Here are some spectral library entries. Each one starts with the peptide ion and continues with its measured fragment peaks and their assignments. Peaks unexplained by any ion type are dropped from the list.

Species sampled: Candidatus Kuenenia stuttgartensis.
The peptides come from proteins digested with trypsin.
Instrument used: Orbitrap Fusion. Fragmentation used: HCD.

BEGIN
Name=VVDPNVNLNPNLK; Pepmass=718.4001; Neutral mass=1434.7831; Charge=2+
Product m/z	Relative intensity	assignment
147.114	101	y1
171.150	708	a2
185.093	79	internal-DP-CO
199.145	317	b2
212.104	438	internal-PN
213.088	70	internal-DP
260.198	116	y2
311.173	200	internal-PNV
314.173	262	b3
325.189	66	internal-LNP
327.132	181	internal-DPN
425.217	80	internal-PNVN
426.201	152	internal-VDPN
454.268	96	y4-NH3
471.295	883	y4
525.269	67	b5
538.301	84	internal-PNVNL
553.307	137	y10-NH3++
561.820	882	y10++
568.312	68	y5-NH3
585.338	449	y5
610.820	101	y11-NH3++
619.333	90	y11++
624.338	83	b6
652.345	113	internal-PNVNLN
698.423	271	y6
795.440	76	y7-NH3
812.467	999	y7
911.536	465	y8
1025.579	339	y9
1105.607	79	y10-NH3
1122.632	894	y10
1220.634	65	y11-NH3
1237.660	526	y11
END
Confidence in the match: almost certain